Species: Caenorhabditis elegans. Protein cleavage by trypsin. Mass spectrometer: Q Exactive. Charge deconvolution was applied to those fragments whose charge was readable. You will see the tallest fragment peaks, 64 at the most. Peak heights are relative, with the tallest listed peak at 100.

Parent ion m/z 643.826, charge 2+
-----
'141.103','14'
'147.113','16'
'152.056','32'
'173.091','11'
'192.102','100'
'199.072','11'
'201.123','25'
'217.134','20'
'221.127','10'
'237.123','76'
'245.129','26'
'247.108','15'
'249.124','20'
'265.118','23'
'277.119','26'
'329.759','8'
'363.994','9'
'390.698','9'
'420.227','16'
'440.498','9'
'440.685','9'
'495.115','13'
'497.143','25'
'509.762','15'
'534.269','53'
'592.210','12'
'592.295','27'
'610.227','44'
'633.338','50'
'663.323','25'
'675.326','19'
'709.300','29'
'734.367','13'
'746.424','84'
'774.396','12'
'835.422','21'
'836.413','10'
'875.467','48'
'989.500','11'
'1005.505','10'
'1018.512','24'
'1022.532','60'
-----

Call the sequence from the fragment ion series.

The neutral mass is 1285.637 Da for the 2+ precursor at m/z 643.826.

y ladder, read from the C-terminal end, beginning with water plus a proton (19.018):
y1 147.113: +128.095 = K
y3 420.227: +273.114 = a mass that would fit C(+57.02) + L/I, or S + W
y4 534.269: +114.042 = N
y5 633.338: +99.069 = V
y6 746.424: +113.086 = L/I
y7 875.467: +129.043 = E
y8 1022.532: +147.065 = F
From the last y ion to the whole peptide (MH+): 264.11 = a mass that would fit T + Y

So far the sequence reads [264.11 Da]FELVN[273.114 Da]K, with masses in place of the unread parts. L is written for L/I.

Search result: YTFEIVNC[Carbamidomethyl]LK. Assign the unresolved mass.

Gap 264.11 -> YT (264.111)
Gap 273.114 -> C[Carbamidomethyl]L (273.115)
The whole peptide comes to 1285.638 Da, against 1285.637 measured.

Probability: 0.99
Peaks accounted for:
147.113,y1+
221.127,int. TF-CO
237.123,a2+
247.108,b2-H2O+
249.124,int. TF
265.118,b2+
277.119,int. FE
420.227,y3+
534.269,y4+
633.338,y5+
746.424,y6+
875.467,y7+
1005.505,y8-NH3+
1022.532,y8+